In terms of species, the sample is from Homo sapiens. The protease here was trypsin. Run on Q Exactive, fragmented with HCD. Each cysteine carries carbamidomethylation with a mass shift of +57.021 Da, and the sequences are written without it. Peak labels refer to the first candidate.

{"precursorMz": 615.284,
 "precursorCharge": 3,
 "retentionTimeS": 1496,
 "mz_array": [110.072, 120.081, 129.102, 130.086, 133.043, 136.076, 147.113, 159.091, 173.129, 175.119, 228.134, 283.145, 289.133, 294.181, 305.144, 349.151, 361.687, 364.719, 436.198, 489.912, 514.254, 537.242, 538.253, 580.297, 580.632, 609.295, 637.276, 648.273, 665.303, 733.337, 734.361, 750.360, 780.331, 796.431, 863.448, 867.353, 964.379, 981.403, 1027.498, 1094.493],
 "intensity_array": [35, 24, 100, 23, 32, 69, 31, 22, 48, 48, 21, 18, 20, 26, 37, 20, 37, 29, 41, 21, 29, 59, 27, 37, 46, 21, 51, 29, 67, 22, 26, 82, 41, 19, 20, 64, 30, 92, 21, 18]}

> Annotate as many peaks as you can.
175.12: y1 +R, 436.20: y3 +TC, 537.24: y4 +T, 665.30: y5 +Q, 780.33: y6 +D, 981.40: y8 +NS, 1094.49: y9 +L, 289.13: b2 +CK, 637.28: b5 +QGY, 750.36: b6 +I, 863.45: b7 +L, 648.27: y5-NH3, 964.38: y8-NH3, 733.34: b6-NH3, 133.04: a1, 228.13: internal LN, 349.15: internal QGY, 136.08: imm Y

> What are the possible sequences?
{"CKQGYILNSDQTTCR": "99%"}

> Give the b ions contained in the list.
b2, b5, b6 and b7.

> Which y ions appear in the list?
y1, y3, y4, y5, y6, y8 and y9.